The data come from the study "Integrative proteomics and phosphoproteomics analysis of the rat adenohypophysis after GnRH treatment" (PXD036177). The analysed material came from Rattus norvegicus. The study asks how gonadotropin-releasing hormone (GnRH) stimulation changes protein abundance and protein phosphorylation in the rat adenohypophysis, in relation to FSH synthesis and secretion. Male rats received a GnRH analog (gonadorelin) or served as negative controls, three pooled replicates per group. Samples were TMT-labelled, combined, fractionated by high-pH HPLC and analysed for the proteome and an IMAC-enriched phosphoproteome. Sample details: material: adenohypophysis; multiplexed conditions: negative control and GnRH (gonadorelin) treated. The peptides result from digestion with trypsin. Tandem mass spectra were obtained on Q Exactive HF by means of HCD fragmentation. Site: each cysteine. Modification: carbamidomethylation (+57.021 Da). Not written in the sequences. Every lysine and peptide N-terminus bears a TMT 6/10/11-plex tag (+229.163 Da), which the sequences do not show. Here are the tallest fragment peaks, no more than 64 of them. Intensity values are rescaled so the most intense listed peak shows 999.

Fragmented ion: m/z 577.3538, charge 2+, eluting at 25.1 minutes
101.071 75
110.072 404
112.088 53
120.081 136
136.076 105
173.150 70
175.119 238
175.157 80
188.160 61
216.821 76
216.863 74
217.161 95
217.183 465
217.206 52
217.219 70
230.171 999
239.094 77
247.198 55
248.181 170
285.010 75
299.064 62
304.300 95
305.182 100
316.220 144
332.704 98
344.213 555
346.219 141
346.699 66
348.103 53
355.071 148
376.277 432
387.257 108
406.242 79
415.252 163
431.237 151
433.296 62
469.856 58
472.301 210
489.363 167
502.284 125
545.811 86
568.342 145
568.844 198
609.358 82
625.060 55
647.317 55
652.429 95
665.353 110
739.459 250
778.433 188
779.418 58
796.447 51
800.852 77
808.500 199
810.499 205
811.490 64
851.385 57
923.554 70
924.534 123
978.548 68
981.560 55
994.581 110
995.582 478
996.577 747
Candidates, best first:
  GGAYSLK: 0.65
  GGASYLK: 0.20
The order of two neighbouring residues is in doubt.
Assignments (top candidate): y1 +K at 376.277, y2 +L at 489.363, y4 +YS at 739.459, y5 +A at 810.499, b2 +GG at 344.213, b3 +A at 415.252, b5 +YS at 665.353, b6 +L at 778.433, a2 at 316.220, a3 at 387.257, p-NH3(2+) at 568.844, imm(Y) at 136.076, tag ion at 230.171